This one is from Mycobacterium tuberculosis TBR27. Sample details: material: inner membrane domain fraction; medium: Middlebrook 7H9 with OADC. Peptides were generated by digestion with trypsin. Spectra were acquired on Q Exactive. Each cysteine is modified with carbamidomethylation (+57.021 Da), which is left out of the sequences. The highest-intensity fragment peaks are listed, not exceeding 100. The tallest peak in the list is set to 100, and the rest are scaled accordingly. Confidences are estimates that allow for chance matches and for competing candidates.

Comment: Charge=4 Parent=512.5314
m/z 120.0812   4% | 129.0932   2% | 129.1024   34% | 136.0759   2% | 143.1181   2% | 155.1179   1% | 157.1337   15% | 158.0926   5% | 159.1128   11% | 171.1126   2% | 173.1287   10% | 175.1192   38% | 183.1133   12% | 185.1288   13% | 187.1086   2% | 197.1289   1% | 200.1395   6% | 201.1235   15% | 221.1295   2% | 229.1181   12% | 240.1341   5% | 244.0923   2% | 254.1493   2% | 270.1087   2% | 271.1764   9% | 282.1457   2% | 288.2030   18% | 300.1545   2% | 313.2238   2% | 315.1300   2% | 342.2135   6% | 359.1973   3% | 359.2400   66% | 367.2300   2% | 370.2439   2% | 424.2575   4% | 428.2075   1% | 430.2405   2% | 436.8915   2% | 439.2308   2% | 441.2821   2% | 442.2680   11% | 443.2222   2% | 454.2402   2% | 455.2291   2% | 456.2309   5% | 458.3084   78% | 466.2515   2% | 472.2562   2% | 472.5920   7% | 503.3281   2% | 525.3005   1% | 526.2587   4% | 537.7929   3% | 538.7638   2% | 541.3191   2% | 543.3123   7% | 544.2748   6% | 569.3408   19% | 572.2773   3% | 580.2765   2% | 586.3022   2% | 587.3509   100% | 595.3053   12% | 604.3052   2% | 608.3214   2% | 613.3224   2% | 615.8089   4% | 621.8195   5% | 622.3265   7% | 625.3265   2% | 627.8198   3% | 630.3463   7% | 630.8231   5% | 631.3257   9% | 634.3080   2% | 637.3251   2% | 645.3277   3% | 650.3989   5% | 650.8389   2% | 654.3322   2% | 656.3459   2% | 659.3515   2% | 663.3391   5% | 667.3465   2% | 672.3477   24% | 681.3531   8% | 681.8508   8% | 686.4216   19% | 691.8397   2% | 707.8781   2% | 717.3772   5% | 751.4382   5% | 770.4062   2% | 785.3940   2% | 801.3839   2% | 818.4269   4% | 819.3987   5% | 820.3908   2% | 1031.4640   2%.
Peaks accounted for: 175.12 (y1 +R), 288.20 (y2 +I), 359.24 (y3 +A), 458.31 (y4 +V), 587.35 (y5 +E), 686.42 (y6 +V), 185.13 (b2 +LA), 313.22 (b3 +K), 442.27 (b4 +E), 543.31 (b5 +T), 630.35 (b6 +S), 717.38 (b7 +S), 359.20 (b7++), 818.43 (b8 +T), 537.79 (b10++ +KQ), 595.31 (b11++ +D), 630.82 (b12++ +A), 681.35 (b13++ +T), 158.09 (y1-NH3), 271.18 (y2-NH3), 342.21 (y3-NH3), 441.28 (y4-NH3), 569.34 (y5-H2O), 424.26 (b4-H2O), 525.30 (b5-H2O), 613.32 (b6-NH3), 586.30 (b11-H2O++), 621.82 (b12-H2O++), 672.35 (b13-H2O++), 157.13 (a2), 143.12 (int VA-CO), 171.11 (int VA), 173.13 (int TV-CO), 183.11 (int TV-H2O), 200.14 (int AK), 201.12 (int TV), 229.12 (int VE), 244.09 (int QD), 282.15 (int EVA-H2O), 300.15 (int EVA), 315.13 (int QDA), 443.22 (int KQDA), 622.33 (b12-H2O++ isotope), 681.85 (b13++ isotope)
Match: LAKETSSTKQDATVEVAIR, confident
Elemental formula: C86H151N25O32
Matched intensity: 75%
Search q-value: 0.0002
Protein's organism: Mycobacterium tuberculosis
Neutral mass: 2046.096 Da
Stretches of unproven order: L1-A2, K9-Q10